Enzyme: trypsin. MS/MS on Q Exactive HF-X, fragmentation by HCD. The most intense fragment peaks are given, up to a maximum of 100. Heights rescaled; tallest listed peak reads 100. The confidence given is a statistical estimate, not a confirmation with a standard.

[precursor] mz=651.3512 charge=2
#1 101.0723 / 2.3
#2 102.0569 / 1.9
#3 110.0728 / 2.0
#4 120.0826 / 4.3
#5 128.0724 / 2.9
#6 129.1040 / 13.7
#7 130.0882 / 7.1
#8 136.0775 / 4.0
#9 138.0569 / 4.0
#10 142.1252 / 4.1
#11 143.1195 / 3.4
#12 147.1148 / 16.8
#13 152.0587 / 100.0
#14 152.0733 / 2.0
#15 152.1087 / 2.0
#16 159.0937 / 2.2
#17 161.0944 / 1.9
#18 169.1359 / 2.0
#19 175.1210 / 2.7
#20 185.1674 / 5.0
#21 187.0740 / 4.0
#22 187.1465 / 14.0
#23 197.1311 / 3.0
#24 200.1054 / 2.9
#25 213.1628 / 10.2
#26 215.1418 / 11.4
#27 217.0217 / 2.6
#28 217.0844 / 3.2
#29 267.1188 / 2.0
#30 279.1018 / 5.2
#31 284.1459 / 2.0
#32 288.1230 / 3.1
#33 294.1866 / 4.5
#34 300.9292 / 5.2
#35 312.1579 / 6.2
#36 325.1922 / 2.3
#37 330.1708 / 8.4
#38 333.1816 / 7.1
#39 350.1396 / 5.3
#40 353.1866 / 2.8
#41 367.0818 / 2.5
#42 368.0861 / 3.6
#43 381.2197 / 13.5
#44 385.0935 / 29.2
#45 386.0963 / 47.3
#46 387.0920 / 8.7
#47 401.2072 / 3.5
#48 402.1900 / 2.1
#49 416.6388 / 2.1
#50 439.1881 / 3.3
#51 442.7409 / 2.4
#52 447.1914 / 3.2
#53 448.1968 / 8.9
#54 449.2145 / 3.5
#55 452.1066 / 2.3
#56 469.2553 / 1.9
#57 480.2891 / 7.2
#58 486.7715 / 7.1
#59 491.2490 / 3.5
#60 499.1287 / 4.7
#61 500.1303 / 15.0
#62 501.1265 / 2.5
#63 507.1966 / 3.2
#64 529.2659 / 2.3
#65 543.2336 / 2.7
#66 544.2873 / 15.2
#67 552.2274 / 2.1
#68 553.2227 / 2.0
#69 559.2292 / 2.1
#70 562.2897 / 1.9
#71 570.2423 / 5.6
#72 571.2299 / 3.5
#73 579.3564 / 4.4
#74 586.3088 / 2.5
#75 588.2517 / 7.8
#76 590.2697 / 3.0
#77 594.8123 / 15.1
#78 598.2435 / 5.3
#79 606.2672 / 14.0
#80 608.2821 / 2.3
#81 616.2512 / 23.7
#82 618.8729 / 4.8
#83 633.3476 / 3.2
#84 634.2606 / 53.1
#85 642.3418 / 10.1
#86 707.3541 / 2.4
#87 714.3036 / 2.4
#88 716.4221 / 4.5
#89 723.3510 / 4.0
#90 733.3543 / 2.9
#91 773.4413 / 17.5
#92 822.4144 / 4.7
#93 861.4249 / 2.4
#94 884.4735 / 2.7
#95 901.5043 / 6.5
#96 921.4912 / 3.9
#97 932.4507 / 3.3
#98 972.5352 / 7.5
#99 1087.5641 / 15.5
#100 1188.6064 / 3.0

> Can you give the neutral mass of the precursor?
It is 1300.688 Da, since (m/z − 1.00728) × 2 gives that value.

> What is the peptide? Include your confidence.
1. LTDAQGHVVSFK	very likely, 90%

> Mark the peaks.
immonium Q 101.0723
immonium H 110.0728
immonium F 120.0826
y1-H2O 129.1040
y1-NH3 130.0882
y1 147.1148
a2 187.1465
b2-H2O 197.1311
b2 215.1418
int(TDA) 288.1230
y2 294.1866
b3-H2O 312.1579
b3 330.1708
y3 381.2197
b4 401.2072
y8-NH3²⁺ 442.7409
y4 480.2891
y9²⁺ 486.7715
b5 529.2659
y10²⁺ 544.2873
y5 579.3564
y11-NH3²⁺ 586.3088
y11²⁺ 594.8123
prec-H2O²⁺ 642.3418
y6 716.4221
b7 723.3510
y7 773.4413
b8 822.4144
y8-NH3 884.4735
y8 901.5043
b9 921.4912
y9 972.5352
y10 1087.5641
y11 1188.6064

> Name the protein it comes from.
ATP-dependent Clp protease ATP-binding subunit (KII88_03160, A0AB35FY37, Leuconostoc gelidum), residues 523 to 534 (shared; other genes: 2).

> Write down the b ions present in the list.
b2, b3, b4, b5, b7, b8 and b9.

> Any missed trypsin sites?
No site was missed.